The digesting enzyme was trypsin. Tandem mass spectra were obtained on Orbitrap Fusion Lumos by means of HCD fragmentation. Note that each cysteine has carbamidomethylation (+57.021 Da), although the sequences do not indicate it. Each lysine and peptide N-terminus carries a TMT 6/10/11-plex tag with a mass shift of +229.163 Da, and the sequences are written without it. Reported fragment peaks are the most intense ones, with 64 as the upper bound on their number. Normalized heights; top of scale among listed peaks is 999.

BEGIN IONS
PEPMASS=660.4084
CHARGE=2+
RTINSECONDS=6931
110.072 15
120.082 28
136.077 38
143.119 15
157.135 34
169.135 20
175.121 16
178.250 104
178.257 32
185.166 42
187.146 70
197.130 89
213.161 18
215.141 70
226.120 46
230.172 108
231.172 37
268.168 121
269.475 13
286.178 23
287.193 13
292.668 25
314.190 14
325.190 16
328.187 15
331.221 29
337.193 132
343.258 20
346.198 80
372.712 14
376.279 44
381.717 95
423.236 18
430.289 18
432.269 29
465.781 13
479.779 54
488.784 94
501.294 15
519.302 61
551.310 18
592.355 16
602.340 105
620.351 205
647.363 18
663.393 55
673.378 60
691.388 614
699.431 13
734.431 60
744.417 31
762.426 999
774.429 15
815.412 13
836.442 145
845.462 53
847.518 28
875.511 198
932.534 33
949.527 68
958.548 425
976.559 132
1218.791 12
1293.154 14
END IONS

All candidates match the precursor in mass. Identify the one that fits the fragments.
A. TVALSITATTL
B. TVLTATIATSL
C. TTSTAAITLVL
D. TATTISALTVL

C, namely TTSTAAITLVL. Matching the b and y ions to the spectrum gives 2 for A, 2 for B, 9 for C and 3 for D.

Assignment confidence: almost certain, 99%
Explained peaks: 187.146 -> int(IT-CO), 197.130 -> int(IT-H2O), 213.161 -> y2-H2O, 215.141 -> int(IT), 230.172 -> whole tag, 231.172 -> y2, 268.168 -> int(AIT-H2O), 286.178 -> int(AIT), 331.221 -> b1, 432.269 -> b2, 501.294 -> b3-H2O, 519.302 -> b3, 592.355 -> a4, 602.340 -> b4-H2O, 620.351 -> b4, 663.393 -> a5, 673.378 -> b5-H2O, 691.388 -> b5, 734.431 -> a6, 744.417 -> b6-H2O, 762.426 -> b6, 847.518 -> a7, 875.511 -> b7, 958.548 -> b8-H2O, 976.559 -> b8